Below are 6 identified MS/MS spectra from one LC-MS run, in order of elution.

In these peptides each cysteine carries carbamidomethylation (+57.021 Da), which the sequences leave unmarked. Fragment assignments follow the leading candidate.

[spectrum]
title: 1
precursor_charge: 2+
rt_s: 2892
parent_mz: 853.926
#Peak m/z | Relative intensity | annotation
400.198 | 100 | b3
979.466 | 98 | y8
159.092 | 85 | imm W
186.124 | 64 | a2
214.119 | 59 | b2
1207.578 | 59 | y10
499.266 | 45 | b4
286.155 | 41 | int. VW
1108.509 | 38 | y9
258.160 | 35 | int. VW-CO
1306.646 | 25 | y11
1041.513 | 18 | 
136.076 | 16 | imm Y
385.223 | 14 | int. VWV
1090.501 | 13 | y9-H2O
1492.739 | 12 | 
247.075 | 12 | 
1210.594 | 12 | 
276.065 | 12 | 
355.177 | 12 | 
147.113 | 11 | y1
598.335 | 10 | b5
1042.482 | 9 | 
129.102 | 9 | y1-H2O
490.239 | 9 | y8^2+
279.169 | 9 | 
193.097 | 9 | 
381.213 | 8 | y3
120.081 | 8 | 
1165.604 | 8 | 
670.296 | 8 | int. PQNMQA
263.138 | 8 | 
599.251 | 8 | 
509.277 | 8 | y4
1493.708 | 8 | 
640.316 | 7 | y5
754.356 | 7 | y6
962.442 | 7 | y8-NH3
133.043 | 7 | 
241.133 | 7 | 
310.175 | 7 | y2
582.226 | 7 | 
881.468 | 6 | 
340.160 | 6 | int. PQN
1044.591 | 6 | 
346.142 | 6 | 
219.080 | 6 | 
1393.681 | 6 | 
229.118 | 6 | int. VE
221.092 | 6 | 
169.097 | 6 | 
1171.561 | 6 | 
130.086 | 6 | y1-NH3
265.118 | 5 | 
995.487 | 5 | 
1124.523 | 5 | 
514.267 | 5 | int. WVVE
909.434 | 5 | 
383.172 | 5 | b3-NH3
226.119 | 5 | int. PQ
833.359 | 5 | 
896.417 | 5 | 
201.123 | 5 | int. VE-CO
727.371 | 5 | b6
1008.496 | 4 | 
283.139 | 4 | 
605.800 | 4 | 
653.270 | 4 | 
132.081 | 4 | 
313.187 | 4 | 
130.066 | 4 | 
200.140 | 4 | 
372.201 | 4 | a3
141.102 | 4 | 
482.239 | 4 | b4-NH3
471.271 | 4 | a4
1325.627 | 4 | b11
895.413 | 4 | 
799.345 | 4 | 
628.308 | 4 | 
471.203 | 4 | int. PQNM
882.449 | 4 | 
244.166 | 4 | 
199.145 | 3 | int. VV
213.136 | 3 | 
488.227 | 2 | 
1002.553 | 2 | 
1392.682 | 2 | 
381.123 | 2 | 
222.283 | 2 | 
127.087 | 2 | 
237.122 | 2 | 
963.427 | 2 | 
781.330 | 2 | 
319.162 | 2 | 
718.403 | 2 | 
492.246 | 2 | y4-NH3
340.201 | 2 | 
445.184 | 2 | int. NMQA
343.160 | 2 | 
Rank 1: NVWVVEPQNMQAYK picked at isotope +1 [very strong, 99%]
Chemical formula: C77H116N20O22S

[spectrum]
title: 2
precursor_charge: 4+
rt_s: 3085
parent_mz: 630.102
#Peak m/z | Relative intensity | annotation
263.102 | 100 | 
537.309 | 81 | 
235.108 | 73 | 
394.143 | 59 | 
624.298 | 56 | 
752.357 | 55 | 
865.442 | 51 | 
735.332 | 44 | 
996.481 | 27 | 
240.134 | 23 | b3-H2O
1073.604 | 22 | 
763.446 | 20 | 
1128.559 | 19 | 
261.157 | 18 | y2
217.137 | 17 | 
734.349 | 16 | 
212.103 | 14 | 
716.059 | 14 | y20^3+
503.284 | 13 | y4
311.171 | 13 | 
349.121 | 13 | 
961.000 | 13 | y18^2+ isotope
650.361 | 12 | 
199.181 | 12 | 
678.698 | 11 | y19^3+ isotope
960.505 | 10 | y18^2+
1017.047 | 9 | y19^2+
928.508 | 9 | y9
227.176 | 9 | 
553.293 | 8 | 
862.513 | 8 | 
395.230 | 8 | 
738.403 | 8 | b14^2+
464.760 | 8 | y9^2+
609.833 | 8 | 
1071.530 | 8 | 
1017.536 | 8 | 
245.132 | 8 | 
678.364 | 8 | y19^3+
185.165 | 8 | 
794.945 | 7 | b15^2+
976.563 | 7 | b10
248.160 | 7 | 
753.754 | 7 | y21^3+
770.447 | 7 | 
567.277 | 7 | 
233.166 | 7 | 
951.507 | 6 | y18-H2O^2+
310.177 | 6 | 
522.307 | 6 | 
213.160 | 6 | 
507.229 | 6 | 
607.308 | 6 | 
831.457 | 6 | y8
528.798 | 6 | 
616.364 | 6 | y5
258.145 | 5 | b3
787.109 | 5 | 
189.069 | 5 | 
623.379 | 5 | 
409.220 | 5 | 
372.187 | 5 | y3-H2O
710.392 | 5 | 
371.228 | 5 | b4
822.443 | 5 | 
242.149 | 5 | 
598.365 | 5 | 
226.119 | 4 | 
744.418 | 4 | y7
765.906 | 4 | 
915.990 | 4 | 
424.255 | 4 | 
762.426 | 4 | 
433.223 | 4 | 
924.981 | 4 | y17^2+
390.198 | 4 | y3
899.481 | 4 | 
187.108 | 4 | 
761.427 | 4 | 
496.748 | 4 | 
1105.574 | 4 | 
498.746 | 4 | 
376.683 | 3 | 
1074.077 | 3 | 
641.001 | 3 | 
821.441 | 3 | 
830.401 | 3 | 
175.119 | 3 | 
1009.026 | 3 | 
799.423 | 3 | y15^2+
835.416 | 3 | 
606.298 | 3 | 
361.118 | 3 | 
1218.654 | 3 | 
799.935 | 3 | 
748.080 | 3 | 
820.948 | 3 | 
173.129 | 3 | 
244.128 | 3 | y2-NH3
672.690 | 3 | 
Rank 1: GTVIIIANHGDRIDIPSGAILENK picked at isotope +1 [very strong, 99%]
Chemical formula: C110H186N32O35

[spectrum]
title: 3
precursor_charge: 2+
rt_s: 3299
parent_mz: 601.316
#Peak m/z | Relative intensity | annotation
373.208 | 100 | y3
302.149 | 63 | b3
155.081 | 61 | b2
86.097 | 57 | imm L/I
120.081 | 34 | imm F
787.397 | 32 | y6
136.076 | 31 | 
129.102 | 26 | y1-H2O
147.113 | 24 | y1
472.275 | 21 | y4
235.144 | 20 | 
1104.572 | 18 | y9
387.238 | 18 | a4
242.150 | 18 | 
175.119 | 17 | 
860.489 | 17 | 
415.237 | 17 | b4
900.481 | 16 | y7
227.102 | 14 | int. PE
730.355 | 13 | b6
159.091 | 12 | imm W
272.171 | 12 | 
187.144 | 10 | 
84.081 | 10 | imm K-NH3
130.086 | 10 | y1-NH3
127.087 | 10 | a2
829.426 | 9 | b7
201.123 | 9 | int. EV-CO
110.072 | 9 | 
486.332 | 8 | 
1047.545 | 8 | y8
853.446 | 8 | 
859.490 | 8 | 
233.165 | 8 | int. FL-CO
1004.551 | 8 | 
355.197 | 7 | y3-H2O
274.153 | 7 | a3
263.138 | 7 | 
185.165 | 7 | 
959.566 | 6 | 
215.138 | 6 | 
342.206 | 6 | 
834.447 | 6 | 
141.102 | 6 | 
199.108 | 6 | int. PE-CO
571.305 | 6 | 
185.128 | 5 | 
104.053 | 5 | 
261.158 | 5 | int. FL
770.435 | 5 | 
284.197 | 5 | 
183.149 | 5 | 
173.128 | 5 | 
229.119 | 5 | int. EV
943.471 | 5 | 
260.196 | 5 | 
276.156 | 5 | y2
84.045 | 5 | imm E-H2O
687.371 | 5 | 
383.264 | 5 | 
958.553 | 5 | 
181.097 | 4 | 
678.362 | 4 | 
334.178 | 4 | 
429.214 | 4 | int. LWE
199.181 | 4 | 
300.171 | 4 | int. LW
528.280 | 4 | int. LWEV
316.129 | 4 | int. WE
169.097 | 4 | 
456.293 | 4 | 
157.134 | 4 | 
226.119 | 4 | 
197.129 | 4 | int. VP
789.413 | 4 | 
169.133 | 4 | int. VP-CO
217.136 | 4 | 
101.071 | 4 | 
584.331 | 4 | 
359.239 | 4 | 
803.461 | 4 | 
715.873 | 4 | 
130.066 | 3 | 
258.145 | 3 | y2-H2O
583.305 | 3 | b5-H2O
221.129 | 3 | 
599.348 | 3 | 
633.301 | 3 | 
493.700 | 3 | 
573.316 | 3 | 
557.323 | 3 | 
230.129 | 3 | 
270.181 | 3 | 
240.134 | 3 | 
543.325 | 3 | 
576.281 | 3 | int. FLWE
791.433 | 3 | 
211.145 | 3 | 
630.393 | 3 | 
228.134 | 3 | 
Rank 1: PGFLWEVPEK [very strong, 99%]
Chemical formula: C59H84N12O15

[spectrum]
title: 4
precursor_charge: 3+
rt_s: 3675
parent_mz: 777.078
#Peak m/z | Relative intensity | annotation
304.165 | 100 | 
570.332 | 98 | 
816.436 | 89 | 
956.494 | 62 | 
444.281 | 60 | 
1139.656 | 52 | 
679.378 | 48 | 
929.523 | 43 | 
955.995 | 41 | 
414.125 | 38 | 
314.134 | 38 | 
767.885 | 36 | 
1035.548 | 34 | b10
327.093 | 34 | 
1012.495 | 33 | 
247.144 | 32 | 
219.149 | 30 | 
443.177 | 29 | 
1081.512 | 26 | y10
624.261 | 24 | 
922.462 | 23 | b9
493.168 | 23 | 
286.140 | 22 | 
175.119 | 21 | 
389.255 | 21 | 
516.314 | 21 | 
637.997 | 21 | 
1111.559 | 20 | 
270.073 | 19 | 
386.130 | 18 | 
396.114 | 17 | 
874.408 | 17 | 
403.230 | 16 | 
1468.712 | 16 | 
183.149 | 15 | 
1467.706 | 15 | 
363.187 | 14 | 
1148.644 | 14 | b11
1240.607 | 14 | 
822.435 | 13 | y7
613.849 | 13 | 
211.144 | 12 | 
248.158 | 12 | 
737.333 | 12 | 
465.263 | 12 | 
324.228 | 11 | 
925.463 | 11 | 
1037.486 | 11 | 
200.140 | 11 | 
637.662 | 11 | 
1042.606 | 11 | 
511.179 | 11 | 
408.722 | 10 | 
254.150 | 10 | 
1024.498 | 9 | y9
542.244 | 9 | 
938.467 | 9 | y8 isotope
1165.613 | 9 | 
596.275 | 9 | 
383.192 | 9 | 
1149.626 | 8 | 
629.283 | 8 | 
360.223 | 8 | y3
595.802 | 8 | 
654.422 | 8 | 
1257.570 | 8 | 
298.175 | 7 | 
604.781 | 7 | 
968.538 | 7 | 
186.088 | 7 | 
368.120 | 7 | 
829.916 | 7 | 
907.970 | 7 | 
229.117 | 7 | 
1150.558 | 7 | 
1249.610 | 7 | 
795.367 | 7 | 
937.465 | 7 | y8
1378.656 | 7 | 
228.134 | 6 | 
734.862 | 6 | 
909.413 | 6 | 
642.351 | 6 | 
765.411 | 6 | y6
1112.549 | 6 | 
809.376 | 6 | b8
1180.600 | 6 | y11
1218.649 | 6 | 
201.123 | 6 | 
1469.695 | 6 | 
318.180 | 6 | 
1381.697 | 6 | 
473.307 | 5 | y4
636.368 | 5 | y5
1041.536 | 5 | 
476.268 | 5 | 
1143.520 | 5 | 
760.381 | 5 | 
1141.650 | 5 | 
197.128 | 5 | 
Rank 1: SGIIHEDGLLLVGSDGEYINVK picked at isotope +1 [strong, 90%]
Chemical formula: C103H166N26O35

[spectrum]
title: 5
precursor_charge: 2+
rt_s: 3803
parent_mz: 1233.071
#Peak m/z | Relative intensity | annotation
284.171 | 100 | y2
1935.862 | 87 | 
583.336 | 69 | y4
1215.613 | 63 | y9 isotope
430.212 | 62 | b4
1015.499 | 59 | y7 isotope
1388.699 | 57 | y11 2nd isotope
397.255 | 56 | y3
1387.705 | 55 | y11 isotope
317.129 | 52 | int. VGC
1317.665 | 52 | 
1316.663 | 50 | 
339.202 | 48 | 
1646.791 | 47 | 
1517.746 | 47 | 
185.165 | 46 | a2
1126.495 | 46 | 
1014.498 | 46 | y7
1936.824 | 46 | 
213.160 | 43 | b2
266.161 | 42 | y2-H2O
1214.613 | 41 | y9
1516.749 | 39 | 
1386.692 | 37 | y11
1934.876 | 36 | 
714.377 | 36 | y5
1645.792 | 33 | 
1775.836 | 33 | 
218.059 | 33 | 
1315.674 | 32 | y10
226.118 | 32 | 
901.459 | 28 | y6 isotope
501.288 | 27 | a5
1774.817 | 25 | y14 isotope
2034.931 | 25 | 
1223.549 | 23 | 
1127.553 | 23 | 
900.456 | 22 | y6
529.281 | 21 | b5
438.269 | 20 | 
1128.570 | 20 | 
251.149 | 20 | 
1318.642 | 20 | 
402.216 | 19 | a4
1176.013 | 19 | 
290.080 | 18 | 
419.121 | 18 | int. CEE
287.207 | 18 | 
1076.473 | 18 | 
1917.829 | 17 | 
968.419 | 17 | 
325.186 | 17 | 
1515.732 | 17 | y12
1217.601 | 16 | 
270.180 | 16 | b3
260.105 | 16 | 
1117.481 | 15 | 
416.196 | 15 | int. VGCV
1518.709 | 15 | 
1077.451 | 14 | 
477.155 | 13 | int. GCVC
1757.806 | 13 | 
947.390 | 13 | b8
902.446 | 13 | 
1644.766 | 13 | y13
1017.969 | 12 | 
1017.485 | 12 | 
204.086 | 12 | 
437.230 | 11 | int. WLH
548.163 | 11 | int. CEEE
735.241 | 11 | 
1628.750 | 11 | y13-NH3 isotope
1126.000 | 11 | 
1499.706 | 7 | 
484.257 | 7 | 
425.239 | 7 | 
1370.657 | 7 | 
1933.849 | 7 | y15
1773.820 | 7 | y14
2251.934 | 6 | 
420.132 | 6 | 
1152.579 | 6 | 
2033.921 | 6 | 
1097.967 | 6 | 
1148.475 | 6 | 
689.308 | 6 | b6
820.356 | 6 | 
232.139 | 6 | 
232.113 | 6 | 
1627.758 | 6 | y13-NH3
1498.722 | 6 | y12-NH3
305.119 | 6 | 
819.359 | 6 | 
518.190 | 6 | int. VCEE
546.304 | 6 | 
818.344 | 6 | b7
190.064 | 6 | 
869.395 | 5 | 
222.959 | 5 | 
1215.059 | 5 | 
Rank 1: LVGCVCEEEATSINWMWLHK picked at isotope +3 [very strong, 99%]
Chemical formula: C108H164N28O32S3

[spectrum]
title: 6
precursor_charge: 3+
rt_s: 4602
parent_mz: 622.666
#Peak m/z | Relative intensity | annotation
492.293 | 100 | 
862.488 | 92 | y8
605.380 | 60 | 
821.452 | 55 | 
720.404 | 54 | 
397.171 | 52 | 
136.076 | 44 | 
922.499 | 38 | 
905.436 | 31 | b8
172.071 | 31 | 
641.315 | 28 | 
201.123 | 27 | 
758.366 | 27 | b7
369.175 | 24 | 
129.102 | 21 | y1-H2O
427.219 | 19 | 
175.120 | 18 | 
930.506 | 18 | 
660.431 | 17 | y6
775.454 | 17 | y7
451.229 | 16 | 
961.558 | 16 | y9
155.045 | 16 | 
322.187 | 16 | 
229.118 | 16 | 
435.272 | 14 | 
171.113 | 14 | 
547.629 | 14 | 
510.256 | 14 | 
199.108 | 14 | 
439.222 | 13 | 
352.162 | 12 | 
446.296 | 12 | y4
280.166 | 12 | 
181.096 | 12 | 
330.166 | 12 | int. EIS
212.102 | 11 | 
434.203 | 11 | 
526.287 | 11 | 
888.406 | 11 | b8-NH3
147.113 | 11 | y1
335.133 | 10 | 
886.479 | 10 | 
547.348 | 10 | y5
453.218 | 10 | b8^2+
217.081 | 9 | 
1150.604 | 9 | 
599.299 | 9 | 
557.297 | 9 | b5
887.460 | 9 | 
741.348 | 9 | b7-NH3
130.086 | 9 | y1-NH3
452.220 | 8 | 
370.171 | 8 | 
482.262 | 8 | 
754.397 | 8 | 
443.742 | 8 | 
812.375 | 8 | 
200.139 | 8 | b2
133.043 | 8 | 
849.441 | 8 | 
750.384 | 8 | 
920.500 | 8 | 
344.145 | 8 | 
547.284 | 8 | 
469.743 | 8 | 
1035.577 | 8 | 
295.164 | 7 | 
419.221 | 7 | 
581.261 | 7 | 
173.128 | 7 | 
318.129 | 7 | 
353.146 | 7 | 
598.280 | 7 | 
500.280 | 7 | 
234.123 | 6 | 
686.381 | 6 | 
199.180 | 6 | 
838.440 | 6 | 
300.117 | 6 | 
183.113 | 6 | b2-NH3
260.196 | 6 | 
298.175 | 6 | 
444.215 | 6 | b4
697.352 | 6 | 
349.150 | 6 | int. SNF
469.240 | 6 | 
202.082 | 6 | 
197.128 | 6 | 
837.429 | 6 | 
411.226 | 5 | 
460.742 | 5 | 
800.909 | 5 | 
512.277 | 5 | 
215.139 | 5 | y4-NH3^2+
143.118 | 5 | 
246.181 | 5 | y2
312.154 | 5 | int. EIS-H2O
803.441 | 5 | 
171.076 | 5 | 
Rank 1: AKDEISNFVSDLTSLVK [very strong, 99%]
Chemical formula: C82H136N20O29

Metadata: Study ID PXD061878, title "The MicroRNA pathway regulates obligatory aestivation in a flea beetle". Material from Psylliodes chrysocephalus was analysed. Conditions of this sample: material: whole body, adult females (pool of 4). The peptides result from digestion with trypsin. Peptides were fragmented with HCD and the spectra were recorded on Q Exactive.